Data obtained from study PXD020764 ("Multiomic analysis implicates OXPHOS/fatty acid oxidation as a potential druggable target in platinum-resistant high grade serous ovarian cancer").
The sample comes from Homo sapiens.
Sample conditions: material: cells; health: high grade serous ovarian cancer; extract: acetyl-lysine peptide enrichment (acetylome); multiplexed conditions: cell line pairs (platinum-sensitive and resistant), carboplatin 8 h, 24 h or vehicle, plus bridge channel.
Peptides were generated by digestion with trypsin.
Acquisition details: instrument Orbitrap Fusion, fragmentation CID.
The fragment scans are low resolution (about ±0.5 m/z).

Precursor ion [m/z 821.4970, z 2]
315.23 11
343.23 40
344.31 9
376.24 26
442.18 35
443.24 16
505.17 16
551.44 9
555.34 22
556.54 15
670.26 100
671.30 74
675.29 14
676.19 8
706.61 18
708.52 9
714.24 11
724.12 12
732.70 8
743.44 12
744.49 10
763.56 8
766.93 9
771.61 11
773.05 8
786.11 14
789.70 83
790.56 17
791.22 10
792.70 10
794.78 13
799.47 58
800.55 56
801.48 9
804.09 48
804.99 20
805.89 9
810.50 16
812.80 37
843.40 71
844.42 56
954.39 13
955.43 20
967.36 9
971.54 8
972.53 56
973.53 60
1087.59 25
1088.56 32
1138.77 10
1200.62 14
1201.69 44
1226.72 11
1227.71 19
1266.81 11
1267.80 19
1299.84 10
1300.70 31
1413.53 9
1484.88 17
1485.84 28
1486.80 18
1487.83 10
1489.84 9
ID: [TMT6plex]-LVIDEPAK[Acetyl]EK[TMT6plex]
Probability correct: 0.99
Modifications: a TMT 6/10/11-plex tag on the N-terminus, acetylation on K8 and a TMT 6/10/11-plex tag on K10; Backbone bonds with an ion: 8 of 9; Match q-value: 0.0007; Source protein: Hepatoma-derived growth factor (HDGF, P51858); Organism: Homo sapiens; Measured neutral mass: 1640.979 Da; Order not shown by the fragments: P6-A7
Ion assignments: [(376.24, "y1"), (505.17, "y2"), (675.29, "y3"), (843.40, "y5"), (972.53, "y6"), (1087.59, "y7"), (1200.62, "y8"), (1299.84, "y9"), (343.23, "b1"), (442.18, "b2"), (555.34, "b3"), (670.26, "b4"), (799.47, "b5"), (1266.81, "b9"), (315.23, "a1"), (812.80, "p-H2O^2"), (676.19, "y3 13C")]